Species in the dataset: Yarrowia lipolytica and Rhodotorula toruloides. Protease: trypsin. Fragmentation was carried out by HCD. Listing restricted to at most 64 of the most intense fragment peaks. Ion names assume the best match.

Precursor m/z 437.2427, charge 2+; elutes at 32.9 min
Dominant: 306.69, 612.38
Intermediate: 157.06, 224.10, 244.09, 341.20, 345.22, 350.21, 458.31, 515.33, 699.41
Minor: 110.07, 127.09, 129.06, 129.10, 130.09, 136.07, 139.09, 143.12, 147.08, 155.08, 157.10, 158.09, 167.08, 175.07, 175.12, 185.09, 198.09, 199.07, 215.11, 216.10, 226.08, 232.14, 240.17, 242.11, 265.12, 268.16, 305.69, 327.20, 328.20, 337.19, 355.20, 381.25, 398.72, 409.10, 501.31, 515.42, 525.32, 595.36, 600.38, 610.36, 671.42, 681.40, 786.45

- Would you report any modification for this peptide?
  The answer is no.

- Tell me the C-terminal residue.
  Arginine, symbol R.

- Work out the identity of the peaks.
  y6++ 306.69
y6 612.38
y5 515.33
y7-H2O++ 341.20
y7 699.41
y4 458.31
y3 345.22
b3-H2O 244.09
b2-H2O 157.06
y7++ 350.21
int. SPG-H2O 224.10
y2 232.14
a2 147.08
int. SP-CO 157.10
b2 175.07
int. PG 155.08
int. SP 185.09
y1 175.12
int. PGI 268.16
int. SPG 242.11
y8 786.45
int. SPGI 355.20
y6-NH3 595.36
int. SP-H2O 167.08
y3-NH3 328.20
y1-NH3 158.09
y2-NH3 215.11
int. PGIL 381.25
y7-H2O 681.40
int. PG-CO 127.09

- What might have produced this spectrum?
  SSSPGILGR
Confidence: secure

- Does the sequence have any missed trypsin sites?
  Count: 0.

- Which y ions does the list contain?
  y1, y2, y3, y4, y5, y6, y7 and y8.

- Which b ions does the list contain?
  b2.

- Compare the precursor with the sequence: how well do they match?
  The error is -0.8 ppm, given a calculated m/z of 437.2431.